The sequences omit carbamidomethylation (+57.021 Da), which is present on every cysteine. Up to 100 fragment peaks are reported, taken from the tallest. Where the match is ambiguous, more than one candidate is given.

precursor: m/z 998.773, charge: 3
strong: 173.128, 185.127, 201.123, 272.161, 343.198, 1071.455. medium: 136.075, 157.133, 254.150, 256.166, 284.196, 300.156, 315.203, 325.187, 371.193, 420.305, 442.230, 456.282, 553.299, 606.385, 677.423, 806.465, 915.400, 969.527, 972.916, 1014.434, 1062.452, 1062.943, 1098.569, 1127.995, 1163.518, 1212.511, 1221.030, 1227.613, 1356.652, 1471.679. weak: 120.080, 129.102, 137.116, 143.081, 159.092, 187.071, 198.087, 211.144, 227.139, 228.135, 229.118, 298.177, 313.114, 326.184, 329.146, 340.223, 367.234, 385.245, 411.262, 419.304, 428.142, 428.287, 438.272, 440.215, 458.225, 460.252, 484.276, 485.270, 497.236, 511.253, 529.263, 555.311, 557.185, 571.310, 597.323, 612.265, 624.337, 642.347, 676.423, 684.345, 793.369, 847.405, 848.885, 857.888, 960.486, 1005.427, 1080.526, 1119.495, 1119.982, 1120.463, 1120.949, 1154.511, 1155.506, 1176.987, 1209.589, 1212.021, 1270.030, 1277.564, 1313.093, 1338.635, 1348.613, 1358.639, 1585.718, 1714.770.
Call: SLAALDALNT(ph)DDENDEEEYEAWK(+8)VR(+10) 99%
Modifications: phosphorylation on T10, a heavy SILAC label on K23 and a heavy SILAC label on R25; Molecular formula: C111[13C]12H187N26[15N]6O52P; Explained intensity: 80%; Protein's organism: Homo sapiens; Residues whose order the peaks leave open: S1-L2, L8-T10
Labelled peaks: [(185.127, "y1"), (284.196, "y2"), (420.305, "y3"), (606.385, "y4"), (677.423, "y5"), (806.465, "y6"), (969.527, "y7"), (485.270, "y7++"), (1098.569, "y8"), (1227.613, "y9"), (1356.652, "y10"), (1471.679, "y11"), (1585.718, "y12"), (793.369, "y12++"), (1714.770, "y13"), (857.888, "y13++"), (915.400, "y14++"), (972.916, "y15++"), (1176.987, "y18++"), (1212.511, "y19++"), (1270.030, "y20++"), (201.123, "b2"), (272.161, "b3"), (343.198, "b4"), (456.282, "b5"), (571.310, "b6"), (642.347, "b7"), (1338.635, "y10-H2O"), (848.885, "y13-H2O++"), (1014.434, "y16-H3PO4++"), (1071.455, "y17-H3PO4++"), (1127.995, "y18-H3PO4++"), (1163.518, "y19-H3PO4++"), (1221.030, "y20-H3PO4++"), (1277.564, "y21-H3PO4++"), (1313.093, "y22-H3PO4++"), (1348.613, "y23-H3PO4++"), (254.150, "b3-H2O"), (325.187, "b4-H2O"), (438.272, "b5-H2O"), (553.299, "b6-H2O"), (624.337, "b7-H2O"), (173.128, "a2"), (315.203, "a4"), (428.287, "a5"), (143.081, "internal-AA"), (187.071, "internal-DA"), (228.135, "internal-LN"), (229.118, "internal-LD"), (256.166, "internal-LAA"), (300.156, "internal-ALD"), (371.193, "internal-AALD"), (136.075, "Y immonium"), (159.092, "W immonium")]

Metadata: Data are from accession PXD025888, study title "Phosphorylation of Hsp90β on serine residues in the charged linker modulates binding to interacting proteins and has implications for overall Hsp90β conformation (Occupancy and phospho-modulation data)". Sample species: Homo sapiens. MS/MS acquired on Orbitrap Fusion.